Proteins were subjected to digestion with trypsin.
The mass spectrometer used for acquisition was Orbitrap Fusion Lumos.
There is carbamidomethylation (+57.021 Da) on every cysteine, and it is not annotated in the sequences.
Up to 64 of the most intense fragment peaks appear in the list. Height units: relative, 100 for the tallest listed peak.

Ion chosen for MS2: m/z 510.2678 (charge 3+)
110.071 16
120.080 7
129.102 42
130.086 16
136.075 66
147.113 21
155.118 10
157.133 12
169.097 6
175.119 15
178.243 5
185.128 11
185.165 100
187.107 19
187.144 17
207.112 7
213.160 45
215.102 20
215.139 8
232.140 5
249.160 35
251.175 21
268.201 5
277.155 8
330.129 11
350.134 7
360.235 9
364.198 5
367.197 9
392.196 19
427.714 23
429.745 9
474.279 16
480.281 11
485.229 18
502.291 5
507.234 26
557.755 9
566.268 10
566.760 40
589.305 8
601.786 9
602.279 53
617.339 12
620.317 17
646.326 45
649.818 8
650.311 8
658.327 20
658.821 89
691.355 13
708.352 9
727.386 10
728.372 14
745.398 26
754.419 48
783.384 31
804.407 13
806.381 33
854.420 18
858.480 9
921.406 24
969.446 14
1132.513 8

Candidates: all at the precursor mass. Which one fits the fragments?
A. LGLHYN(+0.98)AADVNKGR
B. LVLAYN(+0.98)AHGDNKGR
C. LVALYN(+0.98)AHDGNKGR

Answer: B (LVLAYN(+0.98)AHGDNKGR). The b and y ions that match come to 5 for A, 18 for B and 16 for C.

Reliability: 99%
Annotation: 175.12 -> y1 +R, 232.14 -> y2 +G, 360.24 -> y3 +K, 474.28 -> y4 +N, 589.31 -> y5 +D, 646.33 -> y6 +G, 783.38 -> y7 +H, 392.20 -> y7++, 854.42 -> y8 +A, 427.71 -> y8++, 969.45 -> y9 +N(+0.98), 485.23 -> y9++, 1132.51 -> y10 +Y, 566.76 -> y10++, 602.28 -> y11++ +A, 658.82 -> y12++ +L, 708.35 -> y13++ +V, 213.16 -> b2 +LV, 557.76 -> y10-H2O++, 649.82 -> y12-H2O++, 650.31 -> y12-NH3++, 185.17 -> a2, 157.13 -> int. LA-CO, 185.13 -> int. LA, 350.13 -> int. AYN(+0.98), 110.07 -> imm. H, 136.08 -> imm. Y